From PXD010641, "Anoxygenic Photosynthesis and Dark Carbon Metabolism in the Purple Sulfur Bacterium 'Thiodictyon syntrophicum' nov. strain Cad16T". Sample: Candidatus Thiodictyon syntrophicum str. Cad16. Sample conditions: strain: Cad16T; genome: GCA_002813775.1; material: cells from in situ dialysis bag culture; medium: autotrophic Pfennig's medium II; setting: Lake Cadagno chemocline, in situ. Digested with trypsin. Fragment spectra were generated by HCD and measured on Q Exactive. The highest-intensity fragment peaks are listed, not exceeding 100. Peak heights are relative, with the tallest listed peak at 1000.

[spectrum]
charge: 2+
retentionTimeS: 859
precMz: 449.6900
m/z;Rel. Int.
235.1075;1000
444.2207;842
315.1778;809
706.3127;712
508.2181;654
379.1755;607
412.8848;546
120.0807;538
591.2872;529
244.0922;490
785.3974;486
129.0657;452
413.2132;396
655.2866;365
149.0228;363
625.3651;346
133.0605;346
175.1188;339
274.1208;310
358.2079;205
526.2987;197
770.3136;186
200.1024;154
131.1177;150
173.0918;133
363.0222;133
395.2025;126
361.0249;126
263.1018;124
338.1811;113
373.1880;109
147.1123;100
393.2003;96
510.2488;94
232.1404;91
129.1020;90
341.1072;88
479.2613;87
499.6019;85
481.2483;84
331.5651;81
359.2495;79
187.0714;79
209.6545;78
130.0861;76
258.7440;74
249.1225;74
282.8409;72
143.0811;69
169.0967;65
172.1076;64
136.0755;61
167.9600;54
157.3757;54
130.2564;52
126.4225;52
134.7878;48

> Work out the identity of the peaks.
444.22 is y(4)-CH4SO, 315.18 is y(3)-CH4SO, 706.31 is y(6)-CH4SO, 508.22 is y(4), 379.18 is y(3), 120.08 is imm. F, 591.29 is y(5)-CH4SO, 244.09 is b(3), 129.07 is b(2), 655.29 is y(5), 175.12 is y(1), 770.31 is y(6)

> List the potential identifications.
1. GADFEGM[Oxidation]R: 0.99

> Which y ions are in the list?
y1, y3, y4, y5 and y6.

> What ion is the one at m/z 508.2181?
m/z 508.2181 represents y(4), namely the last 4 residues (EGMR), charge 1+.

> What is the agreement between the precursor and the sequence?
Theoretical m/z = 449.6898, thus error = +0.4 ppm.

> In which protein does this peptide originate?
Isoleucine--tRNA ligase (ileS, A0A2K8UC62), residues 305 to 312.